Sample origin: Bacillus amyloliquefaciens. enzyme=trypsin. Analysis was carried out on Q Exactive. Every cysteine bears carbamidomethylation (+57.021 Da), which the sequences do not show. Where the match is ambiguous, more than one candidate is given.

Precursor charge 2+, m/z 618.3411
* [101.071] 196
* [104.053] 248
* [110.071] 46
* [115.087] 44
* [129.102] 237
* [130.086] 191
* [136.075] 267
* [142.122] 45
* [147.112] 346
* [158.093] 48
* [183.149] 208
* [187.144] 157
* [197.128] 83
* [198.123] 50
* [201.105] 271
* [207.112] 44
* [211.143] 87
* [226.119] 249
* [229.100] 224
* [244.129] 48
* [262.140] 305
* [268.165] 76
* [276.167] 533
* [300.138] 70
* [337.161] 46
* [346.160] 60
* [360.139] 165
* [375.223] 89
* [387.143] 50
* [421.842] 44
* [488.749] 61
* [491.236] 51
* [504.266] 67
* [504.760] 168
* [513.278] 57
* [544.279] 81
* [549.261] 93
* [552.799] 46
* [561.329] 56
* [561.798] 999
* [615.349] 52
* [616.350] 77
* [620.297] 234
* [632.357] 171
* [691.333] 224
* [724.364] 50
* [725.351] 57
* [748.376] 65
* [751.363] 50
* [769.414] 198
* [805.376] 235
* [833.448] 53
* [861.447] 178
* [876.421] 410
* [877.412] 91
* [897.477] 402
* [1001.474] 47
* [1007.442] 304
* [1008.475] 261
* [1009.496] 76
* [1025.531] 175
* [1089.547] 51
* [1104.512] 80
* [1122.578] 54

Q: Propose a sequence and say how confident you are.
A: LPQGAHASVLDK, probability 99%

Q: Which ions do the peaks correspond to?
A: Q immonium 101.071; H immonium 110.071; y1-H2O 129.102; y1-NH3 130.086; y1 147.112; a2 183.149; int(PQ-CO) 198.123; b2 211.143; int(PQ) 226.119; y2-H2O 244.129; y2 262.140; int(GAHA) 337.161; y3 375.223; int(PQGAH) 491.236; y10-H2O²⁺ 504.266; y10-NH3²⁺ 504.760; y10²⁺ 513.278; y11-H2O²⁺ 552.799; y5 561.329; y11²⁺ 561.798; y6 632.357; y7 769.414; b9 861.447; y9 897.477; y10 1025.531; b11 1089.547; y11 1122.578
Another precursor seems to contribute: MPMANAASADTR (2+), giving b2 229.100; y2 276.167; b3 360.139; y5 549.261; y6 620.297; y7 691.333; y8 805.376; y9 876.421; y11 1104.512